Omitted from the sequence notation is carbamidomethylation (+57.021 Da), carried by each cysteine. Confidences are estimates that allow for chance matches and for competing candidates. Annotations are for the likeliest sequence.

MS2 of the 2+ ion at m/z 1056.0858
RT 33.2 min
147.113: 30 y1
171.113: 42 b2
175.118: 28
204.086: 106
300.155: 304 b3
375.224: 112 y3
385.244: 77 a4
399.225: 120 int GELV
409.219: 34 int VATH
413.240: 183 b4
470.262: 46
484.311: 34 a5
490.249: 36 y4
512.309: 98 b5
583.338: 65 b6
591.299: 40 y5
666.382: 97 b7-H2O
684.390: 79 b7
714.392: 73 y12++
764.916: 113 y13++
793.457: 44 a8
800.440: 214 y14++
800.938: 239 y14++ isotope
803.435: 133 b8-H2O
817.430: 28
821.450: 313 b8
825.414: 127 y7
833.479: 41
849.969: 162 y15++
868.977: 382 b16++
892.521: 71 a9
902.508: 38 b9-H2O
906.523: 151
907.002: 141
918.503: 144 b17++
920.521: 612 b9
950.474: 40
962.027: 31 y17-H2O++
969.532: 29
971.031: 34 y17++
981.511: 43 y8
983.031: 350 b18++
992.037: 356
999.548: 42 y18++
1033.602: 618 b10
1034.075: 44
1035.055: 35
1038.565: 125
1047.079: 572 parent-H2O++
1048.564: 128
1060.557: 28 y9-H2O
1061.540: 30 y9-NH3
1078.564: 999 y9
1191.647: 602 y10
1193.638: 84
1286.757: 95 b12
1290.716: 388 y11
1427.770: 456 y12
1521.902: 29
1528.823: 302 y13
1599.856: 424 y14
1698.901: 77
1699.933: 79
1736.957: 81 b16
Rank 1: LGELVATHVIPRPHTDVEK [99%]
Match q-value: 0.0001
Residues the ladder does not order: P13-H14

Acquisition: Proteins were digested with trypsin.